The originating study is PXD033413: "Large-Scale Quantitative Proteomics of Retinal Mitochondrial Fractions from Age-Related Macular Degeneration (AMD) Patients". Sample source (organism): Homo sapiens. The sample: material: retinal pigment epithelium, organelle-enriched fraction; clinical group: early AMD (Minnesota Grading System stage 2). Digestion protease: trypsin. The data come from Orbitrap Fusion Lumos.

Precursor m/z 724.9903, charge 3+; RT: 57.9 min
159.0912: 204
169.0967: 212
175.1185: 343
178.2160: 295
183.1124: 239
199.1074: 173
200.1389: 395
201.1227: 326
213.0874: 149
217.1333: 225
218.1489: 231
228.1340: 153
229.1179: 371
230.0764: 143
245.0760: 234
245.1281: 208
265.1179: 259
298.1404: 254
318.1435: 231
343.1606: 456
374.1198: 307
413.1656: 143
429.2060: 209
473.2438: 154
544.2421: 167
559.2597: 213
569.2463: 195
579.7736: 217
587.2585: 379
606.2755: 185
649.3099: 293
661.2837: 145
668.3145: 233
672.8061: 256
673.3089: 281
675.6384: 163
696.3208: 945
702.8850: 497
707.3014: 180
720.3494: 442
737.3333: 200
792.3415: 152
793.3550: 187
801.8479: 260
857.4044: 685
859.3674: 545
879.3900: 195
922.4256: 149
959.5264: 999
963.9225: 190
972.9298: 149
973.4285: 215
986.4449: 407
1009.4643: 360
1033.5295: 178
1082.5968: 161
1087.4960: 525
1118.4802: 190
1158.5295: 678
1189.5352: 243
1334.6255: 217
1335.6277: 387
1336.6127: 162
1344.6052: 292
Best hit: LDNLDEEWATEHAC(+57.02)QVSR
ID confidence: 0.99
Competing matches: none
Precursor mass error: -2.4 ppm
Intensity explained: 50%
Bonds covered: 13 of 17
Source protein: Protein odr-4 homolog (ODR4, Q5SWX8)
Position in protein: 64-81
Organism: Homo sapiens
Observed mass: 2171.949 Da
Residues the ladder does not order: L1-D2, C14-S17
Fragment matches:
  857.4044 y(7)
  1158.5295 y(10)
  859.3674 y(14)^2
  1087.4960 y(9)
  343.1606 b(3)
  720.3494 y(6)
  986.4449 y(8)
  200.1389 NL-CO internal
  229.1179 b(2)
  175.1185 y(1)
  201.1227 a(2)
  374.1198 DEE internal
  649.3099 y(5)
  1344.6052 y(11)
  673.3089 y(11)^2+i
  801.8479 y(13)^2
  672.8061 y(11)^2
  245.0760 DE internal
  579.7736 y(10)^2
  973.4285 y(16)^2+i
  429.2060 y(7)^2
  245.1281 y(2)-NH3
  159.0912 Imm-W
  737.3333 y(12)^2
  963.9225 y(16)-H2O^2
  544.2421 y(9)^2
  228.1340 NL internal
  972.9298 y(16)^2
  230.0764 DN internal